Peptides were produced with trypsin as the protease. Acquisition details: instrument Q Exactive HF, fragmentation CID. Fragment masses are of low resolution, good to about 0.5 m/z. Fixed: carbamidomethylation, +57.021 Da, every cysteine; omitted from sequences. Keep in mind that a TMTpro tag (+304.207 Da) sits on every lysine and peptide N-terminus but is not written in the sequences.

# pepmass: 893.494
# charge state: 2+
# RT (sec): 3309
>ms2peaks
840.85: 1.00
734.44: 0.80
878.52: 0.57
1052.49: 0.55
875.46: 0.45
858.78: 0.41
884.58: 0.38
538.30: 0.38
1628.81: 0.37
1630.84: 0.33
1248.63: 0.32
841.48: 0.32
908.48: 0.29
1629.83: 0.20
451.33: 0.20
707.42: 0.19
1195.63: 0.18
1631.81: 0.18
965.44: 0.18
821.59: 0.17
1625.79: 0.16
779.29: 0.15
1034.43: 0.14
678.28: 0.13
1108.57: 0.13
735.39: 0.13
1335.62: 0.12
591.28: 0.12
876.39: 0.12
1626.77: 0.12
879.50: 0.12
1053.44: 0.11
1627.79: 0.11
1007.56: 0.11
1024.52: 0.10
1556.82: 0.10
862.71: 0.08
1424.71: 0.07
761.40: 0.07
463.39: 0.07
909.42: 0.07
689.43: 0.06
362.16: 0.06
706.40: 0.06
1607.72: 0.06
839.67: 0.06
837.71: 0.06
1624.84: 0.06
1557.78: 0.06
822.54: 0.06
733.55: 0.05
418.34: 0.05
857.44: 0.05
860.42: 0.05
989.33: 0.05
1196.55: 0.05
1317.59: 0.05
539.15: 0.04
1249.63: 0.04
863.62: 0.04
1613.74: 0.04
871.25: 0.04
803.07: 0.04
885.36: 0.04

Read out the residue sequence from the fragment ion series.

The precursor at m/z 893.494 with charge 2+ has a neutral mass of 1784.973 Da.

Starting from water plus a proton (19.018), the y series reads from the C-terminus:
y1 451.33: +432.31 = K(+304.21)
y2 538.30: +86.97 = S
y4 734.44: +196.14 = a gap that could be P + V
y5 821.59: +87.15 = S
y6 878.52: +56.93 = G
y7 1007.56: +129.04 = E
y8 1108.57: +101.01 = T
y9 1195.63: +87.06 = S
y11 1424.71: +229.08 = a gap that could be D + N, or Q + T
MH+ minus the last y ion: 361.27 = G with the terminal +304.21

The b series goes from the N-terminus, and its starting value is a proton (1.007):
b1 362.16: +361.15 = G with the terminal +304.21
b2 463.39: +101.23 = T
b3 591.28: +127.89 = Q
b4 678.28: +87.00 = S
b5 779.29: +101.01 = T
b6 908.48: +129.19 = E
b7 965.44: +56.96 = G
b8 1052.49: +87.05 = S
b10 1248.63: +196.14 = a gap that could be P + V
b11 1335.62: +86.99 = S
How far from the last b ion to MH+ minus water? 432.35 = K(+304.21)

Partial sequence: GTQSTEGS[gap 196.14]SK.

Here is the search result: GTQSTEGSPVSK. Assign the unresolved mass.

PV accounts for the 196.14 gap (calc. 196.121).
The peptide's calculated mass is 1784.977 Da.

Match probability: 0.99
Interpreted peaks:
- 451.33: y1
- 538.30: y2
- 734.44: y4
- 821.59: y5
- 878.52: y6
- 1007.56: y7
- 1108.57: y8
- 1195.63: y9
- 1424.71: y11
- 362.16: b1
- 463.39: b2
- 591.28: b3
- 678.28: b4
- 779.29: b5
- 908.48: b6
- 965.44: b7
- 1052.49: b8
- 1248.63: b10
- 1335.62: b11
- 860.42: y6-H2O
- 761.40: b5-H2O
- 1034.43: b8-H2O
- 1317.59: b11-H2O
- 1024.52: a8
- 884.58: precursor-H2O++
- 539.15: y2 iso1
- 735.39: y4 iso1
- 822.54: y5 iso1
- 879.50: y6 iso1
- 909.42: b6 iso1
- 1053.44: b8 iso1
- 1196.55: y9 iso1
- 1249.63: b10 iso1